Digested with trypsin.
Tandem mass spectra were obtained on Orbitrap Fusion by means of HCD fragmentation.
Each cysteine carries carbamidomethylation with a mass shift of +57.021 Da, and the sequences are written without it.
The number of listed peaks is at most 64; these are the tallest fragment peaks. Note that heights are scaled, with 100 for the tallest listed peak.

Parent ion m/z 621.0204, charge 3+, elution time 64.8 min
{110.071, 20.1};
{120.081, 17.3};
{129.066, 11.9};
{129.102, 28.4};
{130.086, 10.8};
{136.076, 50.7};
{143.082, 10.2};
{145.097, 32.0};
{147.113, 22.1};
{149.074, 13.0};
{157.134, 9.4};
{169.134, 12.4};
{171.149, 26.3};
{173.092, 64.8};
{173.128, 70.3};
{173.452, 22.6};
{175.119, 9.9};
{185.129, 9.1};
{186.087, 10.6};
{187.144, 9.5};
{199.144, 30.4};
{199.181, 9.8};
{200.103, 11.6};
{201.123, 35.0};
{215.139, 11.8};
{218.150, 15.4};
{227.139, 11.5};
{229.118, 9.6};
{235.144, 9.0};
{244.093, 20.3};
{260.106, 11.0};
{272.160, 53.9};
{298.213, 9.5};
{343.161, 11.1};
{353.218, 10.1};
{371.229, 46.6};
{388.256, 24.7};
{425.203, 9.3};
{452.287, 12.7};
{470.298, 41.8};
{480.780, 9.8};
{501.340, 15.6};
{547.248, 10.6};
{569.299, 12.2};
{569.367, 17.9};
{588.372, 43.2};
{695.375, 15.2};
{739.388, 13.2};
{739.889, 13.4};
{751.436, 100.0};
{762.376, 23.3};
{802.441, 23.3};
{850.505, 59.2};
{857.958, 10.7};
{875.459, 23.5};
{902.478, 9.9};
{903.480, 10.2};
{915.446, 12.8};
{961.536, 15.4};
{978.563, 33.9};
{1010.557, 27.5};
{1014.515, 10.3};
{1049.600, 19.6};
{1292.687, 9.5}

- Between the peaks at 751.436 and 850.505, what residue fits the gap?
  Gap: 99.069 | Match: valine (V) | Residue mass: 99.068

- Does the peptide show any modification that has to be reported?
  Nope.

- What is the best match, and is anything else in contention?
  1. TAVVVVDQAQVYSLGLAK, probability 99%

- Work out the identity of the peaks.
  {"y1-18": 129.102, "y1-17": 130.086, "imm. Y": 136.076, "a2": 145.097, "y1": 147.113, "internal LA-28": 157.134, "internal VV-28": 171.149, "b2": 173.092, "internal LA": 185.129, "internal VV": 199.144, "internal QA": 200.103, "y2-17": 201.123, "y2": 218.150, "internal DQ": 244.093, "b3": 272.160, "internal VVV": 298.213, "internal VDQ": 343.161, "b4-18": 353.218, "b4": 371.229, "y4": 388.256, "b5-18": 452.287, "b5": 470.298, "y9-18^2+": 480.780, "y5": 501.340, "b6": 569.367, "y6": 588.372, "y7": 751.436, "y8": 850.505, "y9-17": 961.536, "y9": 978.563, "y10": 1049.600, "y12": 1292.687}

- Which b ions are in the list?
  b2, b3, b4, b5 and b6.

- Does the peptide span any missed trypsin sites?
  No, none.